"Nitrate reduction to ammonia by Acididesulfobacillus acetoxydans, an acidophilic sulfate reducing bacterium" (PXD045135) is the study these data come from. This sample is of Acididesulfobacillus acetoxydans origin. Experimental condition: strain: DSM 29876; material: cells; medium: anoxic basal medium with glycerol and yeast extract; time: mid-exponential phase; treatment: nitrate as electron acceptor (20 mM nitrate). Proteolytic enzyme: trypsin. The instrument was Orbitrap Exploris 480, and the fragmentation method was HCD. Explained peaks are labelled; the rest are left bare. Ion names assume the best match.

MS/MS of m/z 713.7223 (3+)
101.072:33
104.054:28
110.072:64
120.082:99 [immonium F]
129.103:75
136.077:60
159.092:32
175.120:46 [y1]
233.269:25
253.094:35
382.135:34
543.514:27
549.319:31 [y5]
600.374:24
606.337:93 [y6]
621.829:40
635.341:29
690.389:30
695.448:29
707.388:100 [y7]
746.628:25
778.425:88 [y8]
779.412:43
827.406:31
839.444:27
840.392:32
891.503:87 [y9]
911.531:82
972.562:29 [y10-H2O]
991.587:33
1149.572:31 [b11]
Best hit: GKETALTAETFVLATGGFLGR
Match confidence: 0.90
Mods: none | Matched intensity: 42% | Backbone bonds with an ion: 7 of 20 | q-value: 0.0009 | Source protein: Glycerol-3-phosphate dehydrogenase (DEACI_1302, A0A8S0W7E1) | Residues: 281-301 | Protein's organism: Acididesulfobacillus acetoxydans | Measured neutral mass: 2138.145 Da | Residues whose order the peaks leave open: G1-F11, G17-G20